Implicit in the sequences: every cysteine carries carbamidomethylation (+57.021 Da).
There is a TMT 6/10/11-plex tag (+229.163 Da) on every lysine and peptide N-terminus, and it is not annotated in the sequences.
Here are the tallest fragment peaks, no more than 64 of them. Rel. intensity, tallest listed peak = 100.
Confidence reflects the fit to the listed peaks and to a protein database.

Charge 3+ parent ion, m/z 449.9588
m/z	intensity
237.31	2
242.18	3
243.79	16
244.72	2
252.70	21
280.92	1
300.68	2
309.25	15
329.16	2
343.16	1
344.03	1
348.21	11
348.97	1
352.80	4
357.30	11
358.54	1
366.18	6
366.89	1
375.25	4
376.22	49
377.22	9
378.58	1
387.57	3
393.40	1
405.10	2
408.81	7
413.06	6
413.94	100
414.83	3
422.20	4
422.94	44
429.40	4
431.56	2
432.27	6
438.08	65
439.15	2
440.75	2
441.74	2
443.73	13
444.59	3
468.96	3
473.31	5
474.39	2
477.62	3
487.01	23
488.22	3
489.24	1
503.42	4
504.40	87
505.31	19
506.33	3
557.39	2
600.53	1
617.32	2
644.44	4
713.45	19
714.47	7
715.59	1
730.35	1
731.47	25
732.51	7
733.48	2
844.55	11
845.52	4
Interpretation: LLTSSLQK
ID confidence: confident, 99%
Mods: only the fixed ones
Bonds covered: 5 of 7
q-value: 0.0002
Stretches of unproven order: L2-S4
Peak identities: y1 376.22; y2 504.40; y2++ 252.70; y3++ 309.25; y4++ 352.80; y7++ 503.42; b4 644.44; b5 731.47; b6 844.55; b6++ 422.94; b7++ 487.01; b5-H2O 713.45; b5-H2O++ 357.30; b6-H2O++ 413.94; y1 13C 377.22; y2 13C 505.31; b5-H2O 13C 714.47; b5 13C 732.51; b6 13C 845.52

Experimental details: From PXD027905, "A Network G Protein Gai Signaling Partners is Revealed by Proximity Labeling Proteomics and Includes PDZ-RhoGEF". The sample was taken from Homo sapiens. Proteolysis: trypsin. Precursors were fragmented using CID; instrument: Orbitrap Fusion. Fragment masses are of low resolution, good to about 0.5 m/z.